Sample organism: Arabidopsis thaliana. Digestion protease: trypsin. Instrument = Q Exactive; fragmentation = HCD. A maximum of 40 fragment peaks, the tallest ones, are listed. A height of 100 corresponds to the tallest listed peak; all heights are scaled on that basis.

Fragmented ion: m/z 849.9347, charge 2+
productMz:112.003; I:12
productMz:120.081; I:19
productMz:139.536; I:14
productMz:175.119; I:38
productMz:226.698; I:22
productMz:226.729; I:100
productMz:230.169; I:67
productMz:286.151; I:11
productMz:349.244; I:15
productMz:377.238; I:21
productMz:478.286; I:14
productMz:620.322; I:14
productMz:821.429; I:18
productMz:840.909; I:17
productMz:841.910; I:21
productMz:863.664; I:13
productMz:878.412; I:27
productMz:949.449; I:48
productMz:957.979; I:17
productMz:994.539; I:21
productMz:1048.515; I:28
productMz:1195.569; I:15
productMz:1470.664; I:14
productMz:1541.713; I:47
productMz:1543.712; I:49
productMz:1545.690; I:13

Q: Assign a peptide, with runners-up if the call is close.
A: (tmt)-FENEEAVFNSQR (confidence 99%)

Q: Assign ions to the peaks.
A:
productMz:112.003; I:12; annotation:?
productMz:120.081; I:19; annotation:imm(F)
productMz:139.536; I:14; annotation:?
productMz:175.119; I:38; annotation:y1
productMz:226.698; I:22; annotation:?
productMz:226.729; I:100; annotation:?
productMz:230.169; I:67; annotation:intact tag
productMz:286.151; I:11; annotation:y2-17
productMz:349.244; I:15; annotation:a1
productMz:377.238; I:21; annotation:b1
productMz:478.286; I:14; annotation:a2
productMz:620.322; I:14; annotation:b3
productMz:821.429; I:18; annotation:y7
productMz:840.909; I:17; annotation:precursor-18(2+)
productMz:841.910; I:21; annotation:?
productMz:863.664; I:13; annotation:?
productMz:878.412; I:27; annotation:b5
productMz:949.449; I:48; annotation:b6
productMz:957.979; I:17; annotation:?
productMz:994.539; I:21; annotation:?
productMz:1048.515; I:28; annotation:b7
productMz:1195.569; I:15; annotation:b8
productMz:1470.664; I:14; annotation:?
productMz:1541.713; I:47; annotation:?
productMz:1543.712; I:49; annotation:?
productMz:1545.690; I:13; annotation:?

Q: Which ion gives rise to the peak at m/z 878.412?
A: What appears at m/z 878.412 is b5, namely the first 5 residues (FENEE), charge 1+.

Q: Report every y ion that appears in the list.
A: y1 and y7.

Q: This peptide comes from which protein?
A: Sorting nexin 2B (SNX2B, B9DFS6), residues 388 to 399; number of other genes with the same peptide: 3.